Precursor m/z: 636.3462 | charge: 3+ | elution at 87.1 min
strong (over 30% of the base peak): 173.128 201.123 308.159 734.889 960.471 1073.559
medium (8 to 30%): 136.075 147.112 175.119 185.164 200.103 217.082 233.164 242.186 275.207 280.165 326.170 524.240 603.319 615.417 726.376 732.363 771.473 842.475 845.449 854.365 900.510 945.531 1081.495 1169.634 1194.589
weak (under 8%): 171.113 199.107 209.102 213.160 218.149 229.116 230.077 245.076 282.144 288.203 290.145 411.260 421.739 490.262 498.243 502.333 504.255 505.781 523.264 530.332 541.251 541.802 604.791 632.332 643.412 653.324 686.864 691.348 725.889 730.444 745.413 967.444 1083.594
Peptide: [Gln->pyro-Glu]-QTLLPTTSHSQDINLKK
Chance of being right: 99%
Calculated mass: 1906.0160 Da
Precursor error: +0.4 ppm
Matched intensity: 30%
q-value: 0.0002
Taxon: Saccharomyces cerevisiae
Order not fixed by the main ion series: Q1-L3, P5-T7, S10-Q11, N14-L15
Assignments: 147.112 y1 +K; 275.207 y2 +K; 502.333 y4 +NL; 615.417 y5 +I; 730.444 y6 +D; 945.531 y8 +SQ; 541.802 y9 2+ +H; 1169.634 y10 +S; 734.889 y13 2+ +PTT; 326.170 b3 +[Gln->pyro-Glu]-QTL; 725.889 y13-H2O 2+; 726.376 y13-NH3 2+; 308.159 b3-H2O

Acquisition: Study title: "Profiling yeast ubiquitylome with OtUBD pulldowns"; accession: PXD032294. The sample analysed here came from Saccharomyces cerevisiae. Experimental condition: material: whole cell lysate, affinity pulldown eluate; medium: YPD; time: mid-exponential phase. Digestion: trypsin. The peptides were measured on Q Exactive.